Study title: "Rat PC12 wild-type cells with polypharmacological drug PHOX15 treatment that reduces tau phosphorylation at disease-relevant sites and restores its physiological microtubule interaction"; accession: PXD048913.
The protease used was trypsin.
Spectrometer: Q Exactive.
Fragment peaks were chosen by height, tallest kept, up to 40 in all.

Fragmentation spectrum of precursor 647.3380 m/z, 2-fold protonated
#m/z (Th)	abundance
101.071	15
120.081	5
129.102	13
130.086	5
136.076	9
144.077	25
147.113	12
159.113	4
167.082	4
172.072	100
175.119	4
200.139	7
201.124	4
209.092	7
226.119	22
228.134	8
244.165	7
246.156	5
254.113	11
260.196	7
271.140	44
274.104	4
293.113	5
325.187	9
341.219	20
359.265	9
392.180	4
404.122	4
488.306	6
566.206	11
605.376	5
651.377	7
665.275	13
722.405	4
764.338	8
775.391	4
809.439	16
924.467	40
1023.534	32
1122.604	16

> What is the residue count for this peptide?
11 residues long.

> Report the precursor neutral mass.
Mass (neutral) 1292.661 Da, computed as (m/z − 1.00728) × 2.

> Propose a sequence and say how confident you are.
1. [Carbamyl]-QVVDSAYEVIK: 90%

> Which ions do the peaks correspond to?
- Q immonium, 101.071
- y1-18, 129.102
- y1-17, 130.086
- Y immonium, 136.076
- a1, 144.077
- y1, 147.113
- b1, 172.072
- b2-17, 254.113
- y2, 260.196
- b2, 271.140
- internal-DSA, 274.104
- internal-YE, 293.113
- y3, 359.265
- internal-YEV, 392.180
- y4, 488.306
- y5, 651.377
- y6, 722.405
- y7, 809.439
- y8, 924.467
- y9, 1023.534
- y10, 1122.604

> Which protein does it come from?
L-lactate dehydrogenase A chain (Ldha, P04642), residues 233 to 243 (other genes whose proteins hold it: 3).

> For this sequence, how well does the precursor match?
With a calculated m/z of 647.3379, the error comes to +0.2 ppm.

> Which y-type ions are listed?
y1, y2, y3, y4, y5, y6, y7, y8, y9 and y10.

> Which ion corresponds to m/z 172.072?
You are looking at b1 at m/z 172.072, which corresponds to the first residue (Q), charge 1+.